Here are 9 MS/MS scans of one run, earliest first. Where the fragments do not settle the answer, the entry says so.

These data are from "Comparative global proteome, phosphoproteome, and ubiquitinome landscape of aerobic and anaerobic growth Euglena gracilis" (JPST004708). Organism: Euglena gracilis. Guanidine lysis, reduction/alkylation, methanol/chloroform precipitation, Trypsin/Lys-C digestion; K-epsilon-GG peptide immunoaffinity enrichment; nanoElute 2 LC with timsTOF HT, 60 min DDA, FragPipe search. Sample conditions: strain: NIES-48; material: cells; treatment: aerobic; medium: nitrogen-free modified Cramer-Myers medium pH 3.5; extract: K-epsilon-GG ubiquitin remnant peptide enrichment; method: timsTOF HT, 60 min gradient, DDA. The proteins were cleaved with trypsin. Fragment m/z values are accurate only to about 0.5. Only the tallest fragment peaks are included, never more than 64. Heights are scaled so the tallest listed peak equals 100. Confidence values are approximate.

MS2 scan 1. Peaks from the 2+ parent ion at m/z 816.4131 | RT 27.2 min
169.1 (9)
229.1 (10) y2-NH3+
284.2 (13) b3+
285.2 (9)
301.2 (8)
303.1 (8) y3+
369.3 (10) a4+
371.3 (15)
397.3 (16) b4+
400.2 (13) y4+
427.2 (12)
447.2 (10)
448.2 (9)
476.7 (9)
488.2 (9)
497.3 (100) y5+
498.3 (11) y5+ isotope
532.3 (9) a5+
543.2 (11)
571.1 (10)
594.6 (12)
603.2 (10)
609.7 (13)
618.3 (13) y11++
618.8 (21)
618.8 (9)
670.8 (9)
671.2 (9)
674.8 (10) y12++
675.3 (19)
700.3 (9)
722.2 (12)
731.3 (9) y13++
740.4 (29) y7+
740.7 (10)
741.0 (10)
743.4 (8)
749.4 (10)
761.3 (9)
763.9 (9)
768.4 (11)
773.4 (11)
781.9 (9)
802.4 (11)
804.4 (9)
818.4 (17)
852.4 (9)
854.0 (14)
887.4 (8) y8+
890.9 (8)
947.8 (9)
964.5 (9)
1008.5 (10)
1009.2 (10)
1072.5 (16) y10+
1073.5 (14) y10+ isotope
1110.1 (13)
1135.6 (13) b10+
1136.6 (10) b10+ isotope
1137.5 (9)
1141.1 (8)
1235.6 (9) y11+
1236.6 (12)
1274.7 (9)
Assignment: VALIYGQM(ox)NEPPGAR
Probability: 0.99
Formula: C71H114N20O22S
Error: -1.3 ppm
Observed mass: 1630.812 Da
Residues whose order the peaks leave open: V1-A2, G6-Q7, N9-E10, G13-R15

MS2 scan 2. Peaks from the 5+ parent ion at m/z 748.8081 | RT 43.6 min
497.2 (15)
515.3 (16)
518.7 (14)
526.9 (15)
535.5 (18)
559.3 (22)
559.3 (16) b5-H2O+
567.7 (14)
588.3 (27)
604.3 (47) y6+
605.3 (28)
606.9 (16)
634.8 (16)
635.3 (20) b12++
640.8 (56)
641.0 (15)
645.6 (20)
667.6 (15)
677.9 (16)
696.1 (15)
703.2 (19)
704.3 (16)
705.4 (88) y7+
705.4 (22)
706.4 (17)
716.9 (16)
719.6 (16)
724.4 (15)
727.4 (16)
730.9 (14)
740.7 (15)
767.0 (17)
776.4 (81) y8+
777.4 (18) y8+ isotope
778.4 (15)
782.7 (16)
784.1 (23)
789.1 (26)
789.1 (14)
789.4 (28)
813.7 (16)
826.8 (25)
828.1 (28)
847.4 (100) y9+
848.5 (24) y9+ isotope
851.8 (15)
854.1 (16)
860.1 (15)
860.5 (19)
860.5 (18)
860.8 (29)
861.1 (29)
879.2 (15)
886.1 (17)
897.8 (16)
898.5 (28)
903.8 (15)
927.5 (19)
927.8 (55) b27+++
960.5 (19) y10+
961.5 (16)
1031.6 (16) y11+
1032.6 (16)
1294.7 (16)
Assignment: TKPHINIGTIGHVDHGKTTLTAAITMALAATGNSKAK
Probability: 0.90
Formula: C162H275N49O50S
Error: -4.3 ppm
Observed mass: 3739.004 Da
Residues whose order the peaks leave open: T1-H12, V13-M26, G32-K37

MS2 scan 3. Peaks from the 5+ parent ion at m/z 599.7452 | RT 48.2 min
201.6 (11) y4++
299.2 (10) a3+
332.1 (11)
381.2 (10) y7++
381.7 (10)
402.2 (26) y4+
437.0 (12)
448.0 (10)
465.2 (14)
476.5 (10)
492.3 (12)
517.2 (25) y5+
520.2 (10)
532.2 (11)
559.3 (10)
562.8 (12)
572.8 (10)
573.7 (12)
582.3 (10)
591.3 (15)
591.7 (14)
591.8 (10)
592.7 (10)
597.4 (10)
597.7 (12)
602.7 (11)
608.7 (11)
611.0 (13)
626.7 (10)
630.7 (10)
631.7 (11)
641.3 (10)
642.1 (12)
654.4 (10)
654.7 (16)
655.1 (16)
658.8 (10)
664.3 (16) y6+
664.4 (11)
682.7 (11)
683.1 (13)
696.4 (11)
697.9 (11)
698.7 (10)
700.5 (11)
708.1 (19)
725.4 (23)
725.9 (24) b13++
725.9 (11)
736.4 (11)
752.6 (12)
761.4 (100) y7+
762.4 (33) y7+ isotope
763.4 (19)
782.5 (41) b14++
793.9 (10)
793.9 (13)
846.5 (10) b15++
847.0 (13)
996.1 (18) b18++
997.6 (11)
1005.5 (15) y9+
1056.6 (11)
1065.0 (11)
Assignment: AVRHVYLRQGVLGIKVSIMLPFDPTGK
Probability: 0.99
Formula: C138H228N38O34S
Error: -3.5 ppm
Observed mass: 2993.690 Da
Residues whose order the peaks leave open: A1-G13, V16-I18, M19-L20, P24-K27

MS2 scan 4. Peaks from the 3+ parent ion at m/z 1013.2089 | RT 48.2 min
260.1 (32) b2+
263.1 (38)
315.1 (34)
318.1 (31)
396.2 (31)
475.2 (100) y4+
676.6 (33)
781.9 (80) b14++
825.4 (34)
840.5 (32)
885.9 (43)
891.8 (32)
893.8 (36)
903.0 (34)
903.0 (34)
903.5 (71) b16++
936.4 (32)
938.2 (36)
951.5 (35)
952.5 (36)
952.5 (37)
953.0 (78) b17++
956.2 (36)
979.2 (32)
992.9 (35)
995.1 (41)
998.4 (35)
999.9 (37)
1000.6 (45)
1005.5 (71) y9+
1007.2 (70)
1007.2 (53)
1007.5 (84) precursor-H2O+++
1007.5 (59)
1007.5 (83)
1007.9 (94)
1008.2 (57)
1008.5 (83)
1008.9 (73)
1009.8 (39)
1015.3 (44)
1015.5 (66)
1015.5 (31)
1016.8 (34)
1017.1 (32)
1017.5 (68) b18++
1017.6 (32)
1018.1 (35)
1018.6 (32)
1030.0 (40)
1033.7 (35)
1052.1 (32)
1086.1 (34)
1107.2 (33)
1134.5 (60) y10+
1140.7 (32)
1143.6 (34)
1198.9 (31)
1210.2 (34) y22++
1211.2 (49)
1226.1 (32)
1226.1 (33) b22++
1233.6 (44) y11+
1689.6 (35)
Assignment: MQIFVKTLTGKTITLEVESNDTIDNVK
Probability: 0.90
Formula: C133H225N33O45S
Error: -0.1 ppm
Observed mass: 3036.605 Da
Residues whose order the peaks leave open: M1-Q2, I3-V5, K6-T14, L15-E16, S19-T22, D24-K27

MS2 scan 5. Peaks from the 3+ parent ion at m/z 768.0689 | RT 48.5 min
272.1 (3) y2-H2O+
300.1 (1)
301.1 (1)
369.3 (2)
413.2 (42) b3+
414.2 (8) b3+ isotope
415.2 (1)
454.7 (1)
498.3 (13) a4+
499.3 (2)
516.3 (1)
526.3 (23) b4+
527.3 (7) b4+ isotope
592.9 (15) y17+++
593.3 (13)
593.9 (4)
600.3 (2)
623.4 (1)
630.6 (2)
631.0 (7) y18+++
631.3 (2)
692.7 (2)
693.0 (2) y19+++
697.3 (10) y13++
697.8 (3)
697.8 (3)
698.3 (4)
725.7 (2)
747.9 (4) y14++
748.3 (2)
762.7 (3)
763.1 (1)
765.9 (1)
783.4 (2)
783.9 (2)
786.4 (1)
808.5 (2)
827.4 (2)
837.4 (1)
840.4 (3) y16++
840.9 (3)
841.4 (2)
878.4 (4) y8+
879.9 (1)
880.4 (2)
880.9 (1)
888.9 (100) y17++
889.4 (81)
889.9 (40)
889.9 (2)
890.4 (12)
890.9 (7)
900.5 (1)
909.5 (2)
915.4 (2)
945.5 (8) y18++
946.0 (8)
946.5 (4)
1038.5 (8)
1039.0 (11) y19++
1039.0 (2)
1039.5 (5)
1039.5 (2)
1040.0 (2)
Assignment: LLWIPNATPPAHLTGEFPGDR
Probability: 0.99
Formula: C107H160N28O29
Error: -2.5 ppm
Observed mass: 2301.185 Da
Residues whose order the peaks leave open: N6-A7, P9-L13, T14-R21

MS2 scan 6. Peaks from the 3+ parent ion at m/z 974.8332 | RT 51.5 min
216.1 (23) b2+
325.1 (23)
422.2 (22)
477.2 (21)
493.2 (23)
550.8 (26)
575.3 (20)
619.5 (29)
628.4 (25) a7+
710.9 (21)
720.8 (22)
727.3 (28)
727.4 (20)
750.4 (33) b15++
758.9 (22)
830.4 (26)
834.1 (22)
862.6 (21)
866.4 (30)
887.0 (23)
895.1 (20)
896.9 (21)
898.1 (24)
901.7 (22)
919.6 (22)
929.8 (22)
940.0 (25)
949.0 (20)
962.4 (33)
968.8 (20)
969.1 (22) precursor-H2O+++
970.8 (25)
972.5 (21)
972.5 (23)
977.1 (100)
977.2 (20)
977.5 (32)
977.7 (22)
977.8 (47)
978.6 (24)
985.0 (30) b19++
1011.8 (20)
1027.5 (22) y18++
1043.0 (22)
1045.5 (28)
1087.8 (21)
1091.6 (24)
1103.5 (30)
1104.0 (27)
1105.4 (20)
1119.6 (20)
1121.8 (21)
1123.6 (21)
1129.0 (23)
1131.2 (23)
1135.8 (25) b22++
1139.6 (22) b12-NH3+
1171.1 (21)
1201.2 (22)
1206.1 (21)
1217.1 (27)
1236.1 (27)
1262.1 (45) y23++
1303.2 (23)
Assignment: TNALNAATIQASKTIIWNGPM(ox)GVFEMK
Probability: 0.50
Other candidates: TNALNAATIQASKTIIWNGPMGVFEM(ox)K (confidence 0.35)
The doubt is over which residue is modified.
Observed mass: 2921.478 Da

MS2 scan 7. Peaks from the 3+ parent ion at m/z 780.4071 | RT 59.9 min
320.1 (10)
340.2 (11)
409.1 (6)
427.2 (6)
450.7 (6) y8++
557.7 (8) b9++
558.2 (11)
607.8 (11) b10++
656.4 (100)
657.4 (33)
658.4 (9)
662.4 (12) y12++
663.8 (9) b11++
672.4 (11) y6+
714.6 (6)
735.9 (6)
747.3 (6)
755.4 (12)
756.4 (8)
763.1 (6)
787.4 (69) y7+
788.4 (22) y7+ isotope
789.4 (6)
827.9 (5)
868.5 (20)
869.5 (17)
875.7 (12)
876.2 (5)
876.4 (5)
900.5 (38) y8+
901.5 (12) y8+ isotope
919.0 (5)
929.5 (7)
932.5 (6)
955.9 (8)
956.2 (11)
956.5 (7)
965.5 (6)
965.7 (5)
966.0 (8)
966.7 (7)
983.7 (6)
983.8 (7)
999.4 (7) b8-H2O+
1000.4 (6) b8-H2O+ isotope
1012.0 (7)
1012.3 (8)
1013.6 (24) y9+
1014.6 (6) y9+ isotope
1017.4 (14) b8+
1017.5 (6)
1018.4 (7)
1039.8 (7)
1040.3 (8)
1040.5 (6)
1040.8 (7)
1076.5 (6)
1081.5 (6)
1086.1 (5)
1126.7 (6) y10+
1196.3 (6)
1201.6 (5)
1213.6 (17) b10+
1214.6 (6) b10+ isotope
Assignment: M(ox)PTFFETFPVILLDQNGVVR
Probability: 0.90
Formula: C109H167N25O30S
Error: -1.6 ppm
Observed mass: 2338.199 Da
Residues whose order the peaks leave open: M1-F8, Q15-R20

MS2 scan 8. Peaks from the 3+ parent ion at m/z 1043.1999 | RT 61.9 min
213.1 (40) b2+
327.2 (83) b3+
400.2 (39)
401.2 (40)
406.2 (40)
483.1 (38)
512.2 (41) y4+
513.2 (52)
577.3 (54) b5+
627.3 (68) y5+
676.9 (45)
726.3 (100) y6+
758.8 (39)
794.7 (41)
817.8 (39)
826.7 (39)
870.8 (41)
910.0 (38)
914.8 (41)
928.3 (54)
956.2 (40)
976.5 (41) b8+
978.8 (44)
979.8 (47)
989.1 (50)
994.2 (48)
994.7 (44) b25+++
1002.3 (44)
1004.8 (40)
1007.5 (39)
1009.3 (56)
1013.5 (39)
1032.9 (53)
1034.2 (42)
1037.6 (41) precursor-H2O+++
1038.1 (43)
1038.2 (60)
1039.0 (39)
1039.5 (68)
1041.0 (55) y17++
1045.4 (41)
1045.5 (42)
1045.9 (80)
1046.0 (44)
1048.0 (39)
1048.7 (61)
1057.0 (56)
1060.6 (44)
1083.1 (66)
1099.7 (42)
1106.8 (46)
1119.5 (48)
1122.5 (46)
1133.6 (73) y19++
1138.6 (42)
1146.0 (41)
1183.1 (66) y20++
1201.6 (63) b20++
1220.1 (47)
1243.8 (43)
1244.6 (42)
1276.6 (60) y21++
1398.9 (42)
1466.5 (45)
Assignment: VLNSYWVNADAIYKYFEVILVDPMHK
Probability: 0.90
Formula: C149H219N33O39S
Error: -3.5 ppm
Observed mass: 3126.578 Da
Residues whose order the peaks leave open: V1-L2, S4-Y5, D10-L20, P23-H25

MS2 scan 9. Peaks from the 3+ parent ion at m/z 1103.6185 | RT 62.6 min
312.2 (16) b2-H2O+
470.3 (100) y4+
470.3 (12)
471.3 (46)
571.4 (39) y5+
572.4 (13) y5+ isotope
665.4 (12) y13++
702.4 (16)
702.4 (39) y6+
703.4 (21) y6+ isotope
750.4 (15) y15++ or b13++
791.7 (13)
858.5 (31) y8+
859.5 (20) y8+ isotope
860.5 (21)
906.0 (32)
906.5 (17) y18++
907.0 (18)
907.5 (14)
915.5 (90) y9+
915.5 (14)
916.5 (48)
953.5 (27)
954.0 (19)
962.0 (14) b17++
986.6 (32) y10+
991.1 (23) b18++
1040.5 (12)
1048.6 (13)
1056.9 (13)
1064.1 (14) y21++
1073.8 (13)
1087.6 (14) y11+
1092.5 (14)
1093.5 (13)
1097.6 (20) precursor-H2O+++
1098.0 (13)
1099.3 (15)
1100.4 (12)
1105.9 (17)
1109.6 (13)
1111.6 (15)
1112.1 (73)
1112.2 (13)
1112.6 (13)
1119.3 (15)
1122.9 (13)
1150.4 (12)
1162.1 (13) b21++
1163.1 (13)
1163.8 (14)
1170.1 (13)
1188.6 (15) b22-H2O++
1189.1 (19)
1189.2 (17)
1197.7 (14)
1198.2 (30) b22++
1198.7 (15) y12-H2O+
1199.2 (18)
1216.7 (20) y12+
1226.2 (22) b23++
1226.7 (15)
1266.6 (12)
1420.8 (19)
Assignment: SK(gg)QTDGLLLLDVTPLTLGIETAGGVMTPLIK
Probability: 0.90
Formula: C147H254N36O47S
Error: +0.7 ppm
Observed mass: 3307.834 Da
Residues whose order the peaks leave open: S1-L10, D11-T13, P14-L17, G24-V25, P28-K31